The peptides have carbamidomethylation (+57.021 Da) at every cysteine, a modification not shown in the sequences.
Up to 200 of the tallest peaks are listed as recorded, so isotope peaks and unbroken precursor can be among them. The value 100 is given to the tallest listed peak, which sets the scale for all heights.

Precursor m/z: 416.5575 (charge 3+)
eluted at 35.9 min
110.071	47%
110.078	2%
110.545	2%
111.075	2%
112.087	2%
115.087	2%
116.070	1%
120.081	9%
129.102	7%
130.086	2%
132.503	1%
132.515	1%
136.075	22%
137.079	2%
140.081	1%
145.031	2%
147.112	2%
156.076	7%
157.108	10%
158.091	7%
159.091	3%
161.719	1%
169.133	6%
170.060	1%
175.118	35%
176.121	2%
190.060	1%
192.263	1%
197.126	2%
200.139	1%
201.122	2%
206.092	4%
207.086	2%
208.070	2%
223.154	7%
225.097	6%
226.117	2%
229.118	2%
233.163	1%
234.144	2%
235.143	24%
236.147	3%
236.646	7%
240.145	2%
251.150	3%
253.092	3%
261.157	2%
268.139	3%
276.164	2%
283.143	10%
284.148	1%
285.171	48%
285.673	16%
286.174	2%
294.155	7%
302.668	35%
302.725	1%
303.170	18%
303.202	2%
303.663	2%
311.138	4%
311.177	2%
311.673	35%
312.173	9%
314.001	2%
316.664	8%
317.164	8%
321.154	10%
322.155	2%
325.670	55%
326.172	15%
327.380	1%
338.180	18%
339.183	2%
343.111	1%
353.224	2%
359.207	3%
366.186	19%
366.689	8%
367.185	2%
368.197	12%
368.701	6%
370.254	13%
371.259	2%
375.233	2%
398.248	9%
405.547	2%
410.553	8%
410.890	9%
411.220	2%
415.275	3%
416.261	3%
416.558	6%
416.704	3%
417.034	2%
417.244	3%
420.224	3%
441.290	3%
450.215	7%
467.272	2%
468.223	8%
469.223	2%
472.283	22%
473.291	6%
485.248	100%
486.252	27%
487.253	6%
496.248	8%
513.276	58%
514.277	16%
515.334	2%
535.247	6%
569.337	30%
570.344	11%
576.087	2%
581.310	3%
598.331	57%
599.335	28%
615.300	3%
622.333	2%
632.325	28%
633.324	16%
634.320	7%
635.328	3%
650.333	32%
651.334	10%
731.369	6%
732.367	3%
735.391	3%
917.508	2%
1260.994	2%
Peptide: RQIN(+0.98)HIFYR (confidence 99%)
Molecular formula: C57H86N18O14
Share of listed intensity explained: 62%
Backbone bonds with an ion: 6 of 8
Source protein: Serine/threonine-protein phosphatase 2A 56 kDa regulatory subunit delta isoform (PPP2R5D, Q14738)
Position in protein: 278-286
Species: Homo sapiens
Observed mass: 1246.651 Da
Peaks accounted for: [(175.118, "y1 +R"), (338.180, "y2 +Y"), (485.248, "y3 +F"), (598.331, "y4 +I"), (735.391, "y5 +H"), (368.197, "y5++"), (398.248, "b3 +RQI"), (513.276, "b4 +N(+0.98)"), (650.333, "b5 +H"), (325.670, "b5++"), (157.108, "y1-H2O"), (158.091, "y1-NH3"), (321.154, "y2-NH3"), (468.223, "y3-NH3"), (581.310, "y4-NH3"), (268.139, "b2-NH3"), (496.248, "b4-NH3"), (632.325, "b5-H2O"), (316.664, "b5-H2O++"), (370.254, "a3"), (410.553, "precursor-H2O+++"), (416.558, "precursor+++"), (201.122, "internal IN(+0.98)-CO"), (223.154, "internal HI-CO"), (225.097, "internal N(+0.98)H-CO"), (229.118, "internal IN(+0.98)"), (233.163, "internal IF-CO"), (251.150, "internal HI"), (253.092, "internal N(+0.98)H"), (261.157, "internal IF"), (283.143, "internal FY-CO"), (311.138, "internal FY"), (110.071, "imm. H"), (112.087, "imm. R-NH3"), (120.081, "imm. F"), (136.075, "imm. Y"), (111.075, "imm. H isotope"), (137.079, "imm. Y isotope"), (176.121, "y1 isotope"), (284.148, "internal FY-CO isotope"), (322.155, "y2-NH3 isotope"), (326.172, "b5++ isotope"), (339.183, "y2 isotope"), (368.701, "y5++ isotope"), (371.259, "a3 isotope"), (410.890, "precursor-H2O+++ isotope"), (411.220, "precursor-H2O+++ 2nd isotope"), (469.223, "y3-NH3 isotope"), (486.252, "y3 isotope"), (487.253, "y3 2nd isotope"), (514.277, "b4 isotope"), (599.335, "y4 isotope"), (633.324, "b5-H2O isotope"), (651.334, "b5 isotope")]

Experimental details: Material from Homo sapiens was analysed. enzyme=trypsin. Which fragmentation method? HCD.